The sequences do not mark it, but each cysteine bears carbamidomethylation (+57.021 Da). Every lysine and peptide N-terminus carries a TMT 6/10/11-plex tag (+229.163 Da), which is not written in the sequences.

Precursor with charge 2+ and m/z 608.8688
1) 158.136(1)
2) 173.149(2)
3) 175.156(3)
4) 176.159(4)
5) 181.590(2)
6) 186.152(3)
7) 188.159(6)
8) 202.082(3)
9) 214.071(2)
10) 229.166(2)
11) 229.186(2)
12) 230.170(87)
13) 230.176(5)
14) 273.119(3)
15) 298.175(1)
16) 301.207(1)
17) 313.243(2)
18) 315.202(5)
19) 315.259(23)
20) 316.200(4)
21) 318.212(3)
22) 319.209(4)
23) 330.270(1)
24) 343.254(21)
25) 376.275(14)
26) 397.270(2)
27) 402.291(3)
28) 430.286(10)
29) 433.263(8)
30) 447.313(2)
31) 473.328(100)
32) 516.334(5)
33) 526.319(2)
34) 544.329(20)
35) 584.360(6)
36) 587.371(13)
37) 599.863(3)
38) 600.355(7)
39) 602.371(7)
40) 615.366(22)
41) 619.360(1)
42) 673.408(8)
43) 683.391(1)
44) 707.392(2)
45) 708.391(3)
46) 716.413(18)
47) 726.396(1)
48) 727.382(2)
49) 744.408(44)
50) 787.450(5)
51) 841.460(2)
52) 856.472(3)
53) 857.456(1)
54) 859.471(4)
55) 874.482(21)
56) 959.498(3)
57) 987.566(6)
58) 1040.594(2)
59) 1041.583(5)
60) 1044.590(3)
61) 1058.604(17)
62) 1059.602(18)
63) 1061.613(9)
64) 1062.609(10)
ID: ISNAEPK (99%)
Modifications: only the fixed ones
Calculated mass: 1215.7229 Da
Mass error: +0.1 ppm
Intensity explained: 76%
Cleavages seen: 6 of 6
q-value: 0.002
Measured neutral mass: 1215.723 Da
Peptide ends: one end was not made by the enzyme
Order not fixed by the main ion series: none
Labelled peaks:
y2 473.328
cleaved tag 230.170
b5 744.408
a1 315.259
b4 615.366
b1 343.254
y6 874.482
b3 544.329
a5 716.413
y1 376.275
a4 587.371
b2 430.286
y4 673.408
y3 602.371
precursor-17^2 600.355
y3-18 584.360
y5 787.450
a3 516.334
a2 402.291
precursor-18^2 599.863
internal SNA 273.119
internal SN 202.082
y6-18 856.472
b5-17 727.382
b3-18 526.319
b6 841.460
y6-17 857.456
b5-18 726.396

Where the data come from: Sample organism: Sus scrofa domesticus. Recorded for this sample: material: lung tissue; tmt mix: control and hydrogen sulfide inhalation lung samples; fraction: fraction 4. The protein sample was treated with trypsin for digestion. Spectra were acquired by HCD fragmentation; the instrument was Orbitrap Fusion Lumos.